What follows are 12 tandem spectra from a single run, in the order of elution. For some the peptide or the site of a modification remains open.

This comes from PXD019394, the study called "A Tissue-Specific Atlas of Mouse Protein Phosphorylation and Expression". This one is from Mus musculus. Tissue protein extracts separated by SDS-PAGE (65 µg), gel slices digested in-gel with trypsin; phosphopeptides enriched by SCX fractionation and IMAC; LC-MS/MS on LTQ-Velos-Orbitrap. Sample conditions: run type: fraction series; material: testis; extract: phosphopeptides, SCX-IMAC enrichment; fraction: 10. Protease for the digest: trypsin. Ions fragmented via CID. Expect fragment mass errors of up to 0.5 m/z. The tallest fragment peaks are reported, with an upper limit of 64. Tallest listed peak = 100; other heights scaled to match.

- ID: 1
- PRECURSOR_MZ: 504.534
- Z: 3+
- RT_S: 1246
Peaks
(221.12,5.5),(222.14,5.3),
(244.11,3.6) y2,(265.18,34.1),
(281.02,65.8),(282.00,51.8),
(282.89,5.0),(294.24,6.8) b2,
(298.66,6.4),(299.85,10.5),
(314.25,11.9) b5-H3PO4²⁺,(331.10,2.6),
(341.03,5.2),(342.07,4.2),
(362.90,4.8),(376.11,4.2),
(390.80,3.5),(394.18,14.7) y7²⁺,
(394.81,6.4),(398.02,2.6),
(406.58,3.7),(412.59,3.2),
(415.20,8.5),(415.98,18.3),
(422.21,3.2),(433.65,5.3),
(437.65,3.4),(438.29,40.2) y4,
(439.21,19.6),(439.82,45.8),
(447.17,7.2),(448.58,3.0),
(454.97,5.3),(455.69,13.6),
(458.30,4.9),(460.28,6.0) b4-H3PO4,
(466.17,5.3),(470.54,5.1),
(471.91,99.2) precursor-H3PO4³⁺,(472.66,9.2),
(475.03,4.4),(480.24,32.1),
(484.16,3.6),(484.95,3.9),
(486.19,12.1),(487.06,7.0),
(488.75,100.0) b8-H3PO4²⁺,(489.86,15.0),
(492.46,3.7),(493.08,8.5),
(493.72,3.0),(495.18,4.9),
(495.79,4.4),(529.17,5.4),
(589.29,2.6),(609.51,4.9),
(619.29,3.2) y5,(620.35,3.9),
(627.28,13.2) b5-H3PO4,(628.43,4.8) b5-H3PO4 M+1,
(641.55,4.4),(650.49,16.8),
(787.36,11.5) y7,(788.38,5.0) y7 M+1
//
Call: HRPS[Phospho]S[Phospho]PAT[Phospho]PPPK [fairly high]
Molecular formula: C56H93N18O25P3
Protein match: Serine/arginine repetitive matrix protein 1 (Srrm1, Q52KI8)

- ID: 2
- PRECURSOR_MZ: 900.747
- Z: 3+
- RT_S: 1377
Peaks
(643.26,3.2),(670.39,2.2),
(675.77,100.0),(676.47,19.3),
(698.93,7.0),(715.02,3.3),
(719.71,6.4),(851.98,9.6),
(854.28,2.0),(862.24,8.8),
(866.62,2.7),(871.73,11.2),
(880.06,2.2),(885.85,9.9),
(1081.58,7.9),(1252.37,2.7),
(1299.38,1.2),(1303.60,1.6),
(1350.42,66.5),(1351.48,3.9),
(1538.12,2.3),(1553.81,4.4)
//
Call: not identified

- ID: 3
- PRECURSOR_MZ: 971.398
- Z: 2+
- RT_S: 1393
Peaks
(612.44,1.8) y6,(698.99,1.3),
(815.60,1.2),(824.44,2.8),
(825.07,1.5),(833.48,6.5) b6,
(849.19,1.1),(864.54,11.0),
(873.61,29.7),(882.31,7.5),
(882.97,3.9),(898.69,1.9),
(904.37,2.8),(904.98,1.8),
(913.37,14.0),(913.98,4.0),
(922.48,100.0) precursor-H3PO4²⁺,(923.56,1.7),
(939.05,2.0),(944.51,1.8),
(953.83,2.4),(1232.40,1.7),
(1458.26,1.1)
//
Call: RVS[Phospho]SS[Phospho]RSVSGS[Phospho]PEPAAK [very low]; else RVSS[Phospho]S[Phospho]RSVSGS[Phospho]PEPAAK [very low]; else RVS[Phospho]S[Phospho]SRSVSGS[Phospho]PEPAAK [very low]; else RVS[Phospho]SSRS[Phospho]VSGS[Phospho]PEPAAK [very low]
The fragments leave the site open.

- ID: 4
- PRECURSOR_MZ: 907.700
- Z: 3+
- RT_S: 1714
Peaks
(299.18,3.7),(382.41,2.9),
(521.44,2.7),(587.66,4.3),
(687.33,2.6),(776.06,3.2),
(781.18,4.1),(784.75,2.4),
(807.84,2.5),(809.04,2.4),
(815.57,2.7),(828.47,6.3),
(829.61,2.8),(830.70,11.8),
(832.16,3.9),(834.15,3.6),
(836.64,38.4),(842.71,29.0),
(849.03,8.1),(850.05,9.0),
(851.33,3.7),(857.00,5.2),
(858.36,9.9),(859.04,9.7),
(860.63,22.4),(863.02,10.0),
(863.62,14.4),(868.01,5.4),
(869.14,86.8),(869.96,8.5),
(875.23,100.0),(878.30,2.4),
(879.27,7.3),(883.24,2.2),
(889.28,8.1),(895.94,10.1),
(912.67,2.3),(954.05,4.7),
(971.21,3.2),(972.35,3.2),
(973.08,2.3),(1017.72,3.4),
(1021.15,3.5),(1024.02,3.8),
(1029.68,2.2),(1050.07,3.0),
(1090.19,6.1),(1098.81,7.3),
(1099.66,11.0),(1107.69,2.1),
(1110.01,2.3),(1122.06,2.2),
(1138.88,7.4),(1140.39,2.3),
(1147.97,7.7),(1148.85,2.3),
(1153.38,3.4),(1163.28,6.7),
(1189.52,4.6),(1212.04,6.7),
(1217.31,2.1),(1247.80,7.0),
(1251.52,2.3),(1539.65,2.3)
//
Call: unassigned

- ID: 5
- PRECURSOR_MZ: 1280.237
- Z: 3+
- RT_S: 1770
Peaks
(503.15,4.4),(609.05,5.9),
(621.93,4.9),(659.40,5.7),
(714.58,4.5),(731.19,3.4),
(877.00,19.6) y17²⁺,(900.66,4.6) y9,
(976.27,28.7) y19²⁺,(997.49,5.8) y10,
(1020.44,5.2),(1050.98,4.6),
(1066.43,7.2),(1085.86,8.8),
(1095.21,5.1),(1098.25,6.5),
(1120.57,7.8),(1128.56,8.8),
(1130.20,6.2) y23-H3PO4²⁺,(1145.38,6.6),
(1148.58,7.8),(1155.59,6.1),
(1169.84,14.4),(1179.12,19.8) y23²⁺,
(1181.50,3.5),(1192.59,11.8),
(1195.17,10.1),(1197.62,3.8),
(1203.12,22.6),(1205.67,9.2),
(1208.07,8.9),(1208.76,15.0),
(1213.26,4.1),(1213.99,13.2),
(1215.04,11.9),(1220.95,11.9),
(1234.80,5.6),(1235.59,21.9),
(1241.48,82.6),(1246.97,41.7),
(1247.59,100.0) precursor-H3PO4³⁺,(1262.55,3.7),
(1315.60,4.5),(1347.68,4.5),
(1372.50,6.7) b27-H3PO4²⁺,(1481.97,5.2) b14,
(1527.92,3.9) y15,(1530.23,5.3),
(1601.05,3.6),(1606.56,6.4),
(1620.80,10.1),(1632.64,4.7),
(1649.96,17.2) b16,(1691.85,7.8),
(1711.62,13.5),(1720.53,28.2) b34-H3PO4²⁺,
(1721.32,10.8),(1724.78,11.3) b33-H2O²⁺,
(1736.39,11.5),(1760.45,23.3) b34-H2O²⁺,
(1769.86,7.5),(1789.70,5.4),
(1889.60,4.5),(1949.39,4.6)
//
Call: AKPAAQSEEETATS[Phospho]PAAS[Phospho]PTPQSAERSPSQEPSAPGK via the M+1 peak [medium]; else AKPAAQS[Phospho]EEETATSPAAS[Phospho]PTPQSAERSPSQEPSAPGK via the M+1 peak [very low]
The fragments leave the site open.

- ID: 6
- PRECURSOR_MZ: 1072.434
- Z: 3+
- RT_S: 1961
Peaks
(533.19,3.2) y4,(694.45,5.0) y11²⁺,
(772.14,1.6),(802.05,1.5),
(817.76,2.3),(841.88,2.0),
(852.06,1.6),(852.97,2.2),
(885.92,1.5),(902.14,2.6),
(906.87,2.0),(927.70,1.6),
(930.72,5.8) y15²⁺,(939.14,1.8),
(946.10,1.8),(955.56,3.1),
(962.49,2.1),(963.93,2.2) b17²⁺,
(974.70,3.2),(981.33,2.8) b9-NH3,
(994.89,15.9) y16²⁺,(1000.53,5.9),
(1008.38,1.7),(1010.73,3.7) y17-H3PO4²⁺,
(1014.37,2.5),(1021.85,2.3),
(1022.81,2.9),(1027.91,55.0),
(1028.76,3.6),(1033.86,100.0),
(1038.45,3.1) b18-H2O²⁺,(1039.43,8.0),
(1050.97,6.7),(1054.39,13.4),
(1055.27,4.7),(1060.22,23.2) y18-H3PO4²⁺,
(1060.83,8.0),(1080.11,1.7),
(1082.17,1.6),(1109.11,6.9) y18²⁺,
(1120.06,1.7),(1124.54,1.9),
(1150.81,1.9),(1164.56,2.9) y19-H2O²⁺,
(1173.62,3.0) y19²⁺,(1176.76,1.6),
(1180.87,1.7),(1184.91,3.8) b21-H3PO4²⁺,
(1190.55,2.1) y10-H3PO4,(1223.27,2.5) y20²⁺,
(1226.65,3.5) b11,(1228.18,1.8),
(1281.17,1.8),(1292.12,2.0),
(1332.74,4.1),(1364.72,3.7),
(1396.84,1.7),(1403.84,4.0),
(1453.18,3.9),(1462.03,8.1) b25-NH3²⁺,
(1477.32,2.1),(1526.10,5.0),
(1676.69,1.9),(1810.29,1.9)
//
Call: QS[Phospho]NASSDVEVEEKETNVS[Phospho]KEDTDQEEK via the M+1 peak [very low]; else QSNAS[Phospho]SDVEVEEKETNVS[Phospho]KEDTDQEEK via the M+1 peak [very low]; else QS[Phospho]NASSDVEVEEKETNVSKEDT[Phospho]DQEEK via the M+1 peak [very low]; else QSNASS[Phospho]DVEVEEKETNVS[Phospho]KEDTDQEEK via the M+1 peak [very low]
The fragments leave the site open.

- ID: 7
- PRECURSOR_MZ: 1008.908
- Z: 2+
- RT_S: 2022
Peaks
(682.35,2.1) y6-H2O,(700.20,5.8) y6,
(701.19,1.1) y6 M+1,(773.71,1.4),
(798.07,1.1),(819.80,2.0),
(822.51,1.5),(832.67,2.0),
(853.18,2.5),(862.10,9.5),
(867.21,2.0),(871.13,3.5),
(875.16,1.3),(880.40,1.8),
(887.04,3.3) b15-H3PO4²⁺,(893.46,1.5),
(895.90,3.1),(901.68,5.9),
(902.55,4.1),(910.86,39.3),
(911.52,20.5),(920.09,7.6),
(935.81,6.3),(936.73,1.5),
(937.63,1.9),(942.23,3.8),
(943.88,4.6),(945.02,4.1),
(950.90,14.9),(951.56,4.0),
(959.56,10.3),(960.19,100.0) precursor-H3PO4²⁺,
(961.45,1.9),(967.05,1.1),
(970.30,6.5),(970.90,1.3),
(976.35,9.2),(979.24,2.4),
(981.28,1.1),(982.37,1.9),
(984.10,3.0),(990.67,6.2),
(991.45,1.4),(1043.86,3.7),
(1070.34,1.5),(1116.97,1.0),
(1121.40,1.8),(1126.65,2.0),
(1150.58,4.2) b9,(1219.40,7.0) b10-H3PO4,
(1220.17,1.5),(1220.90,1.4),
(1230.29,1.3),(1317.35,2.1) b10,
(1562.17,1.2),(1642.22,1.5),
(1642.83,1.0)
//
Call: SS[Phospho]RRS[Phospho]SSELS[Phospho]PEVVEK [very low]; else SSRRSS[Phospho]S[Phospho]ELS[Phospho]PEVVEK [very low]; else S[Phospho]SRRS[Phospho]SSELS[Phospho]PEVVEK [very low]; else S[Phospho]S[Phospho]RRSSSELS[Phospho]PEVVEK [very low]
The fragments leave the site open.

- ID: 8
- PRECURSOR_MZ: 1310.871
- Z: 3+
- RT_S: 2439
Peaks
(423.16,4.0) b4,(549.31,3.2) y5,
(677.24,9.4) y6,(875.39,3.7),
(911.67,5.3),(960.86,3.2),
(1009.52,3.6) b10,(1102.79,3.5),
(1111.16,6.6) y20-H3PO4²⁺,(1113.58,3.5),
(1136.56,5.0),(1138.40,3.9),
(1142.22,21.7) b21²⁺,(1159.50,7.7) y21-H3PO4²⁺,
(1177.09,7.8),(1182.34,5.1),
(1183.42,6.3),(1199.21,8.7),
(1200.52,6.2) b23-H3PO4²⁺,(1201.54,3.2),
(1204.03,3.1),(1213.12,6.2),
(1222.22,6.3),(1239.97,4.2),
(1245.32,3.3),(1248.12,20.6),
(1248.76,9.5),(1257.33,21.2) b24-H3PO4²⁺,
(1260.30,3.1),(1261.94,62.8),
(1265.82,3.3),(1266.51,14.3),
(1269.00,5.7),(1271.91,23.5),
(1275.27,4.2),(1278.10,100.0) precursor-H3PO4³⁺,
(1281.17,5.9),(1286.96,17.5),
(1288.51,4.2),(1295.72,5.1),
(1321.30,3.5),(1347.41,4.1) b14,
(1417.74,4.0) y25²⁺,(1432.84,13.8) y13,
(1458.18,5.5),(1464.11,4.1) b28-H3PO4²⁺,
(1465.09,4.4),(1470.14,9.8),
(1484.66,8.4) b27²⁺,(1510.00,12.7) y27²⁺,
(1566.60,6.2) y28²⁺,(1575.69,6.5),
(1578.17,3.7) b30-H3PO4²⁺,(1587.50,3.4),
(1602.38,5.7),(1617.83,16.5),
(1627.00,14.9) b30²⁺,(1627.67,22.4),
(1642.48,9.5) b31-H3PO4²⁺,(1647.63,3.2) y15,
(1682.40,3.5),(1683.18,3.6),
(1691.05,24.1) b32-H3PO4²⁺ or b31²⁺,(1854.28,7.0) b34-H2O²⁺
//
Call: HSTPSNSSNPSGPPS[Phospho]PNS[Phospho]PHRSQLPMEGLDQPSC[Carbamidomethyl]DA via the M+1 peak [low]; else HSTPSNSSNPSGPPSPNS[Phospho]PHRS[Phospho]QLPMEGLDQPSC[Carbamidomethyl]DA via the M+1 peak [very low]; else HSTPSNSSNPS[Phospho]GPPSPNS[Phospho]PHRSQLPMEGLDQPSC[Carbamidomethyl]DA via the M+1 peak [very low]; else HSTPSNSSNPSGPPS[Phospho]PNSPHRS[Phospho]QLPMEGLDQPSC[Carbamidomethyl]DA via the M+1 peak [very low]
The fragments leave the site open.

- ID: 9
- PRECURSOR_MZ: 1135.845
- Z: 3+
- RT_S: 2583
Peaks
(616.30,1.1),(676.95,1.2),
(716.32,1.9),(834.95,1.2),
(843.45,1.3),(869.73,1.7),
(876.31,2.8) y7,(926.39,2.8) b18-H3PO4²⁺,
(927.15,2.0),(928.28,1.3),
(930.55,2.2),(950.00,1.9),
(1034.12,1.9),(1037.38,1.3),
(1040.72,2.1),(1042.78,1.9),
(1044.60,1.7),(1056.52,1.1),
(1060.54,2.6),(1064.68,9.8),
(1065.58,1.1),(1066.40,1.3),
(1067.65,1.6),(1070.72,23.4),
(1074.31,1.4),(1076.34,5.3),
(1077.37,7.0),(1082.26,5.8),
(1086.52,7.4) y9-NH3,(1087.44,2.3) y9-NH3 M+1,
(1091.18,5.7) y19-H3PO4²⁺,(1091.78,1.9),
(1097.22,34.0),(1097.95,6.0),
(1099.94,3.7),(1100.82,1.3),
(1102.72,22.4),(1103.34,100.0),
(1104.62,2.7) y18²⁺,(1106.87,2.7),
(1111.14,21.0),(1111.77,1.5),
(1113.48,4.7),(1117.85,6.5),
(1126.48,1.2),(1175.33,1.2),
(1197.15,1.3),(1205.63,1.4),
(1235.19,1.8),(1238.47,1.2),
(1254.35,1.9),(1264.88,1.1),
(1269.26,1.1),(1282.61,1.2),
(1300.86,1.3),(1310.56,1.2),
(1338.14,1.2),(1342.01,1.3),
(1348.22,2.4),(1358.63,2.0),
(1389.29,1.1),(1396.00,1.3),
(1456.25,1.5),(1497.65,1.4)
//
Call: RQGLAETSSPVAISLRS[Phospho]DGS[Phospho]ENLC[Carbamidomethyl]TPQQSR via the M+1 peak [very low]; else RQGLAETSSPVAIS[Phospho]LRSDGS[Phospho]ENLC[Carbamidomethyl]TPQQSR via the M+1 peak [very low]; else RQGLAETSS[Phospho]PVAISLRSDGS[Phospho]ENLC[Carbamidomethyl]TPQQSR via the M+1 peak [very low]
The fragments leave the site open.

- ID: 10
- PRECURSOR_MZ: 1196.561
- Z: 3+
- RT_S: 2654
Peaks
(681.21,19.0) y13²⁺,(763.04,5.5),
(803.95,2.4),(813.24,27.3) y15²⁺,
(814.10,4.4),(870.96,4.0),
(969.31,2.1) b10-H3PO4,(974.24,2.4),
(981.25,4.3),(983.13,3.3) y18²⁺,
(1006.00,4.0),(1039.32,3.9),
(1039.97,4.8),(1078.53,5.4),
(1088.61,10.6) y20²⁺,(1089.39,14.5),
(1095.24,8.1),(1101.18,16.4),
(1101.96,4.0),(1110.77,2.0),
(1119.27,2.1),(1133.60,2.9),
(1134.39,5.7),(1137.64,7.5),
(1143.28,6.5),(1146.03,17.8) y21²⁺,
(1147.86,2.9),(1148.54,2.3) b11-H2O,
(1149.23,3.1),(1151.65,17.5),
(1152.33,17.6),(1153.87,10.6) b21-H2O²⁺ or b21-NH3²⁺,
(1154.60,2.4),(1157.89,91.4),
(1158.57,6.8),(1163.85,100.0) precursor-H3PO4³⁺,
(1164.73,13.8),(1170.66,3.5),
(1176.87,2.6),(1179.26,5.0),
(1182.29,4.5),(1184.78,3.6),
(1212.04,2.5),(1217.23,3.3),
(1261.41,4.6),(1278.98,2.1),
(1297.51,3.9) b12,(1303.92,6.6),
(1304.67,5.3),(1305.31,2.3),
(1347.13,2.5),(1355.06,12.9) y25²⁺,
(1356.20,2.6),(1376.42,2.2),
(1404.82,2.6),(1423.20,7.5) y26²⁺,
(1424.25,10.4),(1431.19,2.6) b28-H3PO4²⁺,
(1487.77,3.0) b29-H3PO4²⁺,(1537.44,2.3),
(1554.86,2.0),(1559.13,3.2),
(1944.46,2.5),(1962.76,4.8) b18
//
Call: TS[Phospho]SDSALHTSVMNPNPQDTYPGPTPPSVLPSRR via the M+1 peak [very low]; else TSS[Phospho]DSALHTSVMNPNPQDTYPGPTPPSVLPSRR via the M+1 peak [very low]; else TSSDS[Phospho]ALHTSVMNPNPQDTYPGPTPPSVLPSRR via the M+1 peak [very low]; else T[Phospho]SSDSALHTSVMNPNPQDTYPGPTPPSVLPSRR via the M+1 peak [very low]
The fragments leave the site open.
Protein match: CREB-regulated transcription coactivator 2 (Crtc2, Q3U182)

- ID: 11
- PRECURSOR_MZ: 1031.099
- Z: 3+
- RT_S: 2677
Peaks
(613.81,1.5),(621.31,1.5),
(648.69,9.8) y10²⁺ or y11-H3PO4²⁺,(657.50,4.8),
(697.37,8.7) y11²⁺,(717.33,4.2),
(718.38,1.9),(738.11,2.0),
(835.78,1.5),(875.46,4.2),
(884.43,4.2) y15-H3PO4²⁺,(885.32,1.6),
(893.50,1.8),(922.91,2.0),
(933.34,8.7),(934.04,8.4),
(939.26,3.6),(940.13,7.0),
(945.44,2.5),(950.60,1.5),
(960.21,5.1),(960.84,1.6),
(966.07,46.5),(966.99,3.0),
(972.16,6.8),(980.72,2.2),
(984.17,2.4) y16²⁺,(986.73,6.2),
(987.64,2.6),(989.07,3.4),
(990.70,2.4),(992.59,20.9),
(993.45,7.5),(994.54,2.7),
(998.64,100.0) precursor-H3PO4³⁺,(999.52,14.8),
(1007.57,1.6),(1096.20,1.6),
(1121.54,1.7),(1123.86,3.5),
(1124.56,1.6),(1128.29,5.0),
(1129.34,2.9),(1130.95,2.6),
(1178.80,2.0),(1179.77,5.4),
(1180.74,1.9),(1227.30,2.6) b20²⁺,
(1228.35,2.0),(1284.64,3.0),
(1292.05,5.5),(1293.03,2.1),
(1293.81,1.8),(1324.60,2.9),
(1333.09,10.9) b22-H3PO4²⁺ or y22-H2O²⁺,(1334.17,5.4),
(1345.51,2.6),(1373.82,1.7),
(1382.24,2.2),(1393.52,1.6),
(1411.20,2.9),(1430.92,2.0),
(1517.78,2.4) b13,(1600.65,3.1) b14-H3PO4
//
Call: KLS[Phospho]SWDQAETPGHT[Phospho]PSLRWDET[Phospho]PGR [low]; else KLSS[Phospho]WDQAETPGHT[Phospho]PSLRWDET[Phospho]PGR [very low]; else KLSSWDQAET[Phospho]PGHT[Phospho]PSLRWDET[Phospho]PGR [very low]
The fragments leave the site open.

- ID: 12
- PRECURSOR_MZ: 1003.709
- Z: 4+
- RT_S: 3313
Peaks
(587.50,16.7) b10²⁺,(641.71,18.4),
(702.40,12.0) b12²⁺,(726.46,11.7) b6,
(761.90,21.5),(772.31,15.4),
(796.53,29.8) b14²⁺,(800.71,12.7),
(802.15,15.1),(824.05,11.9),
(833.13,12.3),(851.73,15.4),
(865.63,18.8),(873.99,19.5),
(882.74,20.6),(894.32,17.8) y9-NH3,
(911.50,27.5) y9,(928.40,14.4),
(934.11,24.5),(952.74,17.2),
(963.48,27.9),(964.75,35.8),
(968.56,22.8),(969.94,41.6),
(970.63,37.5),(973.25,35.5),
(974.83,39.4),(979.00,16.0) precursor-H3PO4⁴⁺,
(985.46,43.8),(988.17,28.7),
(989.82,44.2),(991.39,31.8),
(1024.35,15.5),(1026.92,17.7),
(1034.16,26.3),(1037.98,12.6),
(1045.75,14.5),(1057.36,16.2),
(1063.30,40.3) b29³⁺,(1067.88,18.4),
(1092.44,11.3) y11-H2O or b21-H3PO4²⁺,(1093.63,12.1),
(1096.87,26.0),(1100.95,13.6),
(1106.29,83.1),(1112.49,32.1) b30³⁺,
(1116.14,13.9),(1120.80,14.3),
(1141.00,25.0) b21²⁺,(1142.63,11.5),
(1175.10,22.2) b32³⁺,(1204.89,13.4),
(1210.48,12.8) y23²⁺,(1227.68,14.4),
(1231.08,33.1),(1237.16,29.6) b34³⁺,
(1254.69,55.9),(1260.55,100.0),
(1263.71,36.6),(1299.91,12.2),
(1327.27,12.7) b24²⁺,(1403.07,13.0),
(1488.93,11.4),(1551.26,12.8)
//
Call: IRSTST[Phospho]PNVHMVSTTAPMDSSLMQFTAQSFSTDAAGR via the M+1 peak [very low]; else IRS[Phospho]TSTPNVHMVSTTAPMDSSLMQFTAQSFSTDAAGR via the M+1 peak [very low]; else IRSTS[Phospho]TPNVHMVSTTAPMDSSLMQFTAQSFSTDAAGR via the M+1 peak [very low]
The fragments leave the site open.